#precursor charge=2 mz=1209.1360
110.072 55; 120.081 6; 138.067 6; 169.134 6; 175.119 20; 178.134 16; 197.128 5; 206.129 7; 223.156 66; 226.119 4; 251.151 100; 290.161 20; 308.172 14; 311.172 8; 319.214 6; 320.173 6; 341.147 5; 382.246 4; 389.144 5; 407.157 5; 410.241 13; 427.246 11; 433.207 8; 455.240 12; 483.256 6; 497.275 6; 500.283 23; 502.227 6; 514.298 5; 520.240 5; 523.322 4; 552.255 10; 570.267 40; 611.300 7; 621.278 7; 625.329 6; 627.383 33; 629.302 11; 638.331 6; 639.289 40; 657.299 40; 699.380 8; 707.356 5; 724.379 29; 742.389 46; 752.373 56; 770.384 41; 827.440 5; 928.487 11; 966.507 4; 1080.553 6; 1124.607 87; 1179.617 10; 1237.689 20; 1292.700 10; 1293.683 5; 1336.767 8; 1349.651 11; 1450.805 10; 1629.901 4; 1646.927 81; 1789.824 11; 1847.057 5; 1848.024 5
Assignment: HLGFDSIPVNVIPVTQAQPVER via the M+1 peak
Reliability: 0.90
Competing matches: nothing close
Modifications: none
Molecular formula: C109H174N30O32
Bonds covered: 15 of 21
Taxon: Neurospora crassa
Measured neutral mass: 2416.257 Da (M+1 peak)
Explained peaks: 175.12: y(1), 500.28: y(4), 699.38: y(6), 827.44: y(7), 928.49: y(8), 1124.61: y(10), 1237.69: y(11), 1336.77: y(12), 1450.81: y(13), 1646.93: y(15), 1847.06: y(17), 251.15: b(2), 308.17: b(3), 455.24: b(4), 570.27: b(5), 657.30: b(6), 770.38: b(7), 966.51: b(9), 1080.55: b(10), 1179.62: b(11), 1292.70: b(12), 483.26: y(4)-NH3, 1629.90: y(15)-NH3, 290.16: b(3)-H2O, 552.26: b(5)-H2O, 639.29: b(6)-H2O, 752.37: b(7)-H2O, 223.16: a(2), 427.25: a(4), 629.30: a(6), 742.39: a(7), 169.13: internal PV-CO, 197.13: internal PV, 226.12: internal QP, 311.17: internal PVN, 407.16: internal GFDS, 410.24: internal PVNV, 433.21: internal LGFD, 497.28: internal PVTQA, 523.32: internal PVNVI, 625.33: internal PVTQAQ, 110.07: immonium H, 120.08: immonium F

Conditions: The origin of the sample is Neurospora crassa. Sample details: strain: FGSC 2489; genotype: wild type; medium: Vogel's salts, pre-grown on 2% sucrose; treatment: D-galacturonic acid + L-rhamnose; dose: 1 mM each; time: 2 minute. The enzyme used for digestion was trypsin. MS instrument: Q Exactive.